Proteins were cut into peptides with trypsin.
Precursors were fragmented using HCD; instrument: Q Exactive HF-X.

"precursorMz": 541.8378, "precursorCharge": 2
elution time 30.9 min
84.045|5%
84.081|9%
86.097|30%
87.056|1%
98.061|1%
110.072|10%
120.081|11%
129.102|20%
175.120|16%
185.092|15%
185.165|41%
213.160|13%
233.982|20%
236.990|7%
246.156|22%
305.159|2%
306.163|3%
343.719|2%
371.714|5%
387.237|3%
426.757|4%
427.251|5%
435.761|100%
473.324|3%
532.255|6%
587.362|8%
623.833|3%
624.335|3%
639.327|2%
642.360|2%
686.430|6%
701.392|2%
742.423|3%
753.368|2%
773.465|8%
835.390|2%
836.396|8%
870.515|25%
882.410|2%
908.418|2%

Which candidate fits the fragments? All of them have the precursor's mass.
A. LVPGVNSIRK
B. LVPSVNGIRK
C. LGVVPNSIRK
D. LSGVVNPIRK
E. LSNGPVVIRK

Option B, LVPSVNGIRK. A count of matched b and y ions gives 5 for A, 9 for B, 0 for C, 0 for D and 0 for E.

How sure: confident
Peak annotations: 473.324 y4, 587.362 y5 +N, 686.430 y6 +V, 343.719 y6++, 773.465 y7 +S, 387.237 y7++, 870.515 y8 +P, 435.761 y8++, 213.160 b2 +LV, 129.102 y1-H2O, 426.757 y8-H2O++, 427.251 y8-NH3++, 185.165 a2, 185.092 int. PS, 84.081 imm. K-NH3, 86.097 imm. L/I, 87.056 imm. N